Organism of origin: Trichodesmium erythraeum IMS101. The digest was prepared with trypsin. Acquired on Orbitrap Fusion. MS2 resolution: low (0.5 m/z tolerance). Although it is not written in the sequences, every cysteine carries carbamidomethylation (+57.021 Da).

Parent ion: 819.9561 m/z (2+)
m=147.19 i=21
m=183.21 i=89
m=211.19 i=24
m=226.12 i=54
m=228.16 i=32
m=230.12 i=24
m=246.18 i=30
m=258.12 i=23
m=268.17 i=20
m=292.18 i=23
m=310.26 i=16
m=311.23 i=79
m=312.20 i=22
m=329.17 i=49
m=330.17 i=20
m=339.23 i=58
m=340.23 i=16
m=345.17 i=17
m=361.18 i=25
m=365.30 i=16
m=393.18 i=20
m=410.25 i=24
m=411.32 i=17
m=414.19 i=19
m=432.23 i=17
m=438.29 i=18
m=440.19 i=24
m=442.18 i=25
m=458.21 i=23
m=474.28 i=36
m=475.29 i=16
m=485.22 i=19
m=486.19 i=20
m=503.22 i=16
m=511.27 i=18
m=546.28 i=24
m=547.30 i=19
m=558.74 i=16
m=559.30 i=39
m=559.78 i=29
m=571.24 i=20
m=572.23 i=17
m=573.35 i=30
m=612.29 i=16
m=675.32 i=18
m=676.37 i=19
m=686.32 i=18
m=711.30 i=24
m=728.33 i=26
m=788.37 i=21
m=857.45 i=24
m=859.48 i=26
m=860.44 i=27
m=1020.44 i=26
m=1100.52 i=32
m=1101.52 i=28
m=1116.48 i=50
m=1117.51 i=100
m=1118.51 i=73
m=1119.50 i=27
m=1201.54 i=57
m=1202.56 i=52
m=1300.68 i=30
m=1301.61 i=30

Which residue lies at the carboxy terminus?
Lysine, K.

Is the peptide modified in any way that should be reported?
No reportable modification.

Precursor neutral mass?
Take the m/z, subtract 1.00728, multiply what remains by 2, and you get 1637.898 Da.

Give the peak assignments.
y1 +K at 147.19 | y2 +V at 246.18 | y3 +D at 361.18 | y4 +I at 474.28 | y5 +V at 573.35 | y6 +L at 686.32 | y8 +GN at 857.45 | y10 +DQ at 1100.52 | y11 +T at 1201.54 | y12 +V at 1300.68 | b3 +AGP at 226.12 | b4 +I at 339.23 | b5 +V at 438.29 | y2-H2O at 228.16 | a4 at 311.23 | a5 at 410.25 | a6 at 511.27 | y10 isotope at 1101.52 | y11 isotope at 1202.56 | y12 isotope at 1301.61

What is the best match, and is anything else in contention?
AGPIVTDQGNLVIDVK (prob. 99%)

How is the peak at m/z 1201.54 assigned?
The signal at m/z 1201.54 is annotated y11: the last 11 residues (TDQGNLVIDVK), charge 1+.